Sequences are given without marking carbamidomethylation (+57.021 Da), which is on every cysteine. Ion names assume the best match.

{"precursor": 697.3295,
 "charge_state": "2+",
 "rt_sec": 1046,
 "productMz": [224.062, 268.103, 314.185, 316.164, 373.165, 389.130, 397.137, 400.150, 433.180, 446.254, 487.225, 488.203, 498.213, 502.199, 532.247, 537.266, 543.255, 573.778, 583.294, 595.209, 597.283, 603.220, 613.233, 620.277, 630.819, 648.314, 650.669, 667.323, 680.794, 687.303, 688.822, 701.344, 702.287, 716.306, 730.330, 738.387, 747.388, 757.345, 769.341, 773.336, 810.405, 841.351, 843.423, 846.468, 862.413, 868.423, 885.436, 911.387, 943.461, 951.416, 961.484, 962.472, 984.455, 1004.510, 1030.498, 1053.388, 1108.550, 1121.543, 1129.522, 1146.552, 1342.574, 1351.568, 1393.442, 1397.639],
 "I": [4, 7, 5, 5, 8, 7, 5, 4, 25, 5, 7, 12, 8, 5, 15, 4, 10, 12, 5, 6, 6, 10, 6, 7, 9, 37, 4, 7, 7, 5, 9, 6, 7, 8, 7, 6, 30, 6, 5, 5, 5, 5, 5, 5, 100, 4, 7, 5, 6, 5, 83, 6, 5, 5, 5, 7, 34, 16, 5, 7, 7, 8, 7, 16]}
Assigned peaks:
446.254: y4
648.314: y6 +SD
747.388: y7 +V
862.413: y8 +D
961.484: y9 +V
1108.550: y10 +F
433.180: b4
532.247: b5 +V
943.461: y9-H2O
268.103: b3-H2O
688.822: parent-NH3^2
389.130: int(SDAD)
Match: NGNFVDVSDADLK
Match probability: 99%
Modified residues: none; Formula: C59H92N16O23; Explained intensity: 51%; Backbone bonds with an ion: 6 of 12; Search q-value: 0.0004

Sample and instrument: Proteins were cut into peptides with trypsin. Mass spectrometer used: timsTOF Pro.